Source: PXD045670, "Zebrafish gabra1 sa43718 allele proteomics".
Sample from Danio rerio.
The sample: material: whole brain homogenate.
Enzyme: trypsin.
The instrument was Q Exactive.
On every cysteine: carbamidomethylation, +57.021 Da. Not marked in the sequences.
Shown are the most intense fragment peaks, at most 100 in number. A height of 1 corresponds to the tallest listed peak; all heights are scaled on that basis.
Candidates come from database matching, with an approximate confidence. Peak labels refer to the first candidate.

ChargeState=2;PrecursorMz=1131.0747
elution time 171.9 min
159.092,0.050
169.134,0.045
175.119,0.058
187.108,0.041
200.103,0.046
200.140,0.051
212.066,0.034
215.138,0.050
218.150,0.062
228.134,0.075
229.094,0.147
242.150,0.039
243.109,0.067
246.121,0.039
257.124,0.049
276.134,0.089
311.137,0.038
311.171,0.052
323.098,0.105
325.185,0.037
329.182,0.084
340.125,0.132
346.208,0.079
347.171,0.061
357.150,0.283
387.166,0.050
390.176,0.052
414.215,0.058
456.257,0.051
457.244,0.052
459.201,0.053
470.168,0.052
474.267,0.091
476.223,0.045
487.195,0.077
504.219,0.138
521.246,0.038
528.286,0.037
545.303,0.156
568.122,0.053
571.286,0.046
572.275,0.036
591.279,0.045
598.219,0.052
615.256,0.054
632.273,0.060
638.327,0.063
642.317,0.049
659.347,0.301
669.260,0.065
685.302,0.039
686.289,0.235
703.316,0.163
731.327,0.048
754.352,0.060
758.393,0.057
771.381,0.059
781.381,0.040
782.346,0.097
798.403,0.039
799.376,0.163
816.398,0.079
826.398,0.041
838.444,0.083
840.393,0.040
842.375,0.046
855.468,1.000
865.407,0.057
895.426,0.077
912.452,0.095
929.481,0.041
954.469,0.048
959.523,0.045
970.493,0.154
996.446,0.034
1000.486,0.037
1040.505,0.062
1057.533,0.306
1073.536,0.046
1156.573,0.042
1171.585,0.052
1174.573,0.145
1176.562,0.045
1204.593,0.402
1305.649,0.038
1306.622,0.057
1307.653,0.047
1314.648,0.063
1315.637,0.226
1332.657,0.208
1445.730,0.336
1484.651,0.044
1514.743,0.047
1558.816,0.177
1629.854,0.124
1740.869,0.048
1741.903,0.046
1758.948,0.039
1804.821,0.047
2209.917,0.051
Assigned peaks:
* 855.468 = y8
* 1445.730 = y13
* 1057.533 = b9
* 659.347 = y6
* 357.150 = b3
* 686.289 = b6-NH3
* 1315.637 = y12-NH3
* 1332.657 = y12
* 1558.816 = y14
* 703.316 = b6
* 799.376 = b7-NH3
* 545.303 = y5
* 970.493 = y9
* 229.094 = b2
* 504.219 = b4
* 340.125 = b3-NH3
* 1629.854 = y15
* 912.452 = b8-NH3
* 474.267 = y4
* 276.134 = int QF
* 329.182 = y3-NH3
* 838.444 = y8-NH3
* 346.208 = y3
* 816.398 = b7
* 487.195 = b4-NH3
* 243.109 = int NQ
* 1314.648 = y12-H2O
* 638.327 = int PVNAQQ
* 1040.505 = b9-NH3
* 218.150 = y2
* 347.171 = int FQA
* 632.273 = b5
* 615.256 = b5-NH3
* 311.171 = int PVN
* 457.244 = y4-NH3
* 390.176 = int NQF
* 200.140 = y2-H2O
* 456.257 = y4-H2O
* 257.124 = int QQ
* 642.317 = y6-NH3
* 1740.869 = y16-NH3
* 200.103 = int QA
* 476.223 = a4
* 929.481 = b8
* 242.150 = int LQ
* 685.302 = b6-H2O
* 212.066 = b2-NH3
Matches:
#1 NNQFQALLQFSDPVNAQQAK | 99%
Error: +5.0 ppm
Intensity explained: 66%
Bonds covered: 15 of 19
Protein: Polypyrimidine tract-binding protein 2b (ptbp2b, A5PM68)